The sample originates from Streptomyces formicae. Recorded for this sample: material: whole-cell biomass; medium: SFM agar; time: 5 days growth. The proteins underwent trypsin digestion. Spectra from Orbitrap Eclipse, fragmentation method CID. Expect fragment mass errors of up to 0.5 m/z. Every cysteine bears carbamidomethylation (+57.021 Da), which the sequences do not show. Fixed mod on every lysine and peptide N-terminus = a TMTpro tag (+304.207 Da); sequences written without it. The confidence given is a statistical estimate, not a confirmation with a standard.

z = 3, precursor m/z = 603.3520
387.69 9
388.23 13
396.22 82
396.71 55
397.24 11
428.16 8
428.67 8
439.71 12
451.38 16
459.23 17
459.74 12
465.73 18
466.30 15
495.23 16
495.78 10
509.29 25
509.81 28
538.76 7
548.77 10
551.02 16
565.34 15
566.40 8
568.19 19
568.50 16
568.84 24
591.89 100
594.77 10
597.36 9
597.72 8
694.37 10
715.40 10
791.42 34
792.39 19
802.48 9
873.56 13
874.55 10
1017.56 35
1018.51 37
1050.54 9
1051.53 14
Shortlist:
1) SIPISAGSPENK 99%
Modified residues: only the fixed ones
Chemical formula: C67[13C]14H136N16[15N]4O25
Monoisotopic mass: 1807.0337 Da
Precursor mass error: +0.3 ppm
Share of listed intensity explained: 40%
Bonds covered: 8 of 11
From protein: Putative lipoprotein (KY5_5078, A0A291QF03)
Location: 275-286
Species: Streptomyces formicae
Order not fixed by the main ion series: S1-I4
Peak identities: y4(2+) = 396.22, y5(2+) = 439.71, y1 = 451.38, b7(2+) = 465.73, b8(2+) = 509.29, b9-H2O(2+) = 548.77, y2 = 565.34, parent-H2O(3+) = 597.36, y3 = 694.37, b4 = 715.40, y4 = 791.42, y4 13C = 792.39, b5 = 802.48, b6 = 873.56, b8 = 1017.56